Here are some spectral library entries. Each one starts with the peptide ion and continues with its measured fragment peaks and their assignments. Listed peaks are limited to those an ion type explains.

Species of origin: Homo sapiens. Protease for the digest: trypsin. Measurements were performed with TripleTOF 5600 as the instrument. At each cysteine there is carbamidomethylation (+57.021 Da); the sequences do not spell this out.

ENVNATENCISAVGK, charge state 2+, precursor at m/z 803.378
<pre>
186.124/28 (y2-H2O)
204.135/81 (y2)
216.102/14 (a2)
226.082/44 (b2-H2O)
227.070/14 (b2-NH3)
244.095/94 (b2)
275.083/19 (internal NC)
303.207/42 (y3)
325.154/27 (b3-H2O)
343.167/22 (b3)
374.245/24 (y4)
388.170/16 (internal NCI)
439.190/16 (b4-H2O)
461.272/68 (y5)
510.237/48 (b5-H2O)
528.235/17 (b5)
574.365/15 (y6)
611.277/19 (b6-H2O)
734.398/20 (y7)
741.303/14 (b7-NH3)
758.322/21 (b7)
794.362/19 (prec-H2O++)
848.415/28 (y8)
959.461/16 (y9-H2O)
977.476/56 (y9)
1061.492/17 (y10-NH3)
1078.525/100 (y10)
1149.572/24 (y11)
1263.595/60 (y12)
1362.696/17 (y13)
</pre>
How sure: 99%

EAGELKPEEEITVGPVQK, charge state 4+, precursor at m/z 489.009
<pre>
84.045/8 (imm. E-H2O)
86.096/35 (imm. L/I)
102.055/15 (a1)
183.074/8 (b2-H2O)
187.072/26 (internal GE)
197.127/12 (internal PV)
227.102/6 (internal PE)
236.147/11 (y4++)
242.189/8 (internal LK)
254.148/11 (internal VGP)
257.161/16 (y2-H2O)
258.144/31 (y2-NH3)
264.664/9 (y5++)
275.173/16 (y2)
356.146/13 (internal PEE)
369.145/17 (b4-H2O)
374.236/19 (y3)
387.151/8 (b4)
471.294/27 (y4)
485.186/18 (internal PEEE)
511.295/6 (y5-NH3)
528.323/100 (y5)
556.764/6 (b10++)
613.293/14 (b11++)
627.383/56 (y6)
628.320/7 (b6)
654.346/11 (y12-H2O++)
728.423/7 (y7)
965.466/11 (b9-H2O)
983.487/10 (b9)
1094.493/20 (b10-H2O)
1112.513/29 (b10)
</pre>
How sure: 99%